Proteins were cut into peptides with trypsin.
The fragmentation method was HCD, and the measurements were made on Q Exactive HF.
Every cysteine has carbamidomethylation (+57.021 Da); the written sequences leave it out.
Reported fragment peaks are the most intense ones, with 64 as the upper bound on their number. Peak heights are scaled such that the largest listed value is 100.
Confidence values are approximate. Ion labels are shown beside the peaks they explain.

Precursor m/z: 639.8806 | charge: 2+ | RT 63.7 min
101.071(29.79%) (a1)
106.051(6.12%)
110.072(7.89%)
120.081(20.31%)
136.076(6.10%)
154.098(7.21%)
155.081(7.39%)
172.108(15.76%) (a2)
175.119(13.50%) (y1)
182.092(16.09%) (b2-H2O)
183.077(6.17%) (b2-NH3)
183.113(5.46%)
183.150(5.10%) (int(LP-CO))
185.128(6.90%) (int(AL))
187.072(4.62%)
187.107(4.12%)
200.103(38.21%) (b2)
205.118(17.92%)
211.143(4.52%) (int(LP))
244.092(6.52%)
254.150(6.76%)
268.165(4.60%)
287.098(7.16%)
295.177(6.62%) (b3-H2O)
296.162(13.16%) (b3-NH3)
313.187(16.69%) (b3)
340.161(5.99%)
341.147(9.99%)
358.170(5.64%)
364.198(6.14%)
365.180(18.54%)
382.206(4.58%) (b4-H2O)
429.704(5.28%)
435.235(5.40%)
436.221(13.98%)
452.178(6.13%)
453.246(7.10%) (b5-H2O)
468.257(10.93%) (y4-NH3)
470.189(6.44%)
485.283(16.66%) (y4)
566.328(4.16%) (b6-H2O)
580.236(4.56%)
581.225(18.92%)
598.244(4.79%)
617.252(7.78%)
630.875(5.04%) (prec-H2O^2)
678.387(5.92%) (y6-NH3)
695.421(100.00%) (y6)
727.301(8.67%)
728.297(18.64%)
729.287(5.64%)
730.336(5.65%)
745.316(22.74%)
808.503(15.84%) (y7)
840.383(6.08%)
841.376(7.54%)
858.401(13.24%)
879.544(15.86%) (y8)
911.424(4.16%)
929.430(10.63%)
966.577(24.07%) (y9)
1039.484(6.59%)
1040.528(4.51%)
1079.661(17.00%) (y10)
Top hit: QALSALPLPVNR
Estimated probability: 99%
PTMs: none
Calculated monoisotopic mass: 1277.7456 Da
Intensity explained: 54%
Bonds covered: 7 of 11
Stretches of unproven order: Q1-A2, P7-L8, P9-N11